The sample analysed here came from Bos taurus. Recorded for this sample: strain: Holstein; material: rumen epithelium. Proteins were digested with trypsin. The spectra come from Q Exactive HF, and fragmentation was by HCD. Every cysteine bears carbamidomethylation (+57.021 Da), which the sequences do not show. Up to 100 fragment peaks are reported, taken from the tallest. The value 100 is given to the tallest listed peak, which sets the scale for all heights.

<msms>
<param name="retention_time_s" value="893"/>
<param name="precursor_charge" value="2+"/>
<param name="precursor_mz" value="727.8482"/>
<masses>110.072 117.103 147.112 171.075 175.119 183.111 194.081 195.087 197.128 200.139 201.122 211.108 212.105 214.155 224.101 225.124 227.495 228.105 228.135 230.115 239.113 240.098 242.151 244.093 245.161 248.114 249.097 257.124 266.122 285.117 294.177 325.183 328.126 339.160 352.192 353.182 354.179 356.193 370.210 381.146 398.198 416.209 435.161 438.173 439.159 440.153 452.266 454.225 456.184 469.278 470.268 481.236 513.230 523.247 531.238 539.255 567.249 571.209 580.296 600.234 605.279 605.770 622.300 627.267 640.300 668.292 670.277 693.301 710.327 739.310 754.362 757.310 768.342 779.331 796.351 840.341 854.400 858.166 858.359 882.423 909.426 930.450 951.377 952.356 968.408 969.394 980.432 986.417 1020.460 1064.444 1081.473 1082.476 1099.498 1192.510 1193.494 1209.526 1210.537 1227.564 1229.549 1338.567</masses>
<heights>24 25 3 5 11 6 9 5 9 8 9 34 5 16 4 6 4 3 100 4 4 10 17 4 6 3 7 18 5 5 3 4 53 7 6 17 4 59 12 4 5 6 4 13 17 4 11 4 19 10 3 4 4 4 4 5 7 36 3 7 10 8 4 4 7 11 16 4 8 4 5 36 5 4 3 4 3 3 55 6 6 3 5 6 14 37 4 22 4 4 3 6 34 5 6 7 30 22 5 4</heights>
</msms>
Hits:
* VQQLQTSVDQHGD 0.99
Modifications: none | Theoretical neutral mass: 1453.6797 Da | Precursor error: +1.5 ppm | Explained intensity: 66% | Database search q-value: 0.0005 | Species: Bos taurus | Precursor neutral mass: 1453.682 Da | Cleavage: one end was not made by the enzyme
Ion assignments: 110.072 = immonium H, 195.087 = internal-HG, 200.139 = a(2), 211.108 = b(2)-NH3, 212.105 = internal-QT-H2O, 214.155 = internal-QL-CO, 228.135 = b(2), 230.115 = internal-QT, 242.151 = internal-QL, 244.093 = internal-DQ, 257.124 = internal-QQ, 266.122 = internal-QH, 328.126 = y(3), 356.193 = b(3), 370.210 = internal-QQL, 438.173 = y(4)-H2O, 439.159 = y(4)-NH3, 456.184 = y(4), 469.278 = b(4), 571.209 = y(5), 605.279 = y(11)-H2O^2+, 605.770 = y(11)-NH3^2+, 670.277 = y(6), 757.310 = y(7), 840.341 = y(8)-H2O, 858.359 = y(8), 968.408 = y(9)-H2O, 969.394 = y(9)-NH3, 986.417 = y(9), 1082.476 = y(10)-NH3, 1099.498 = y(10), 1210.537 = y(11)-NH3, 1227.564 = y(11)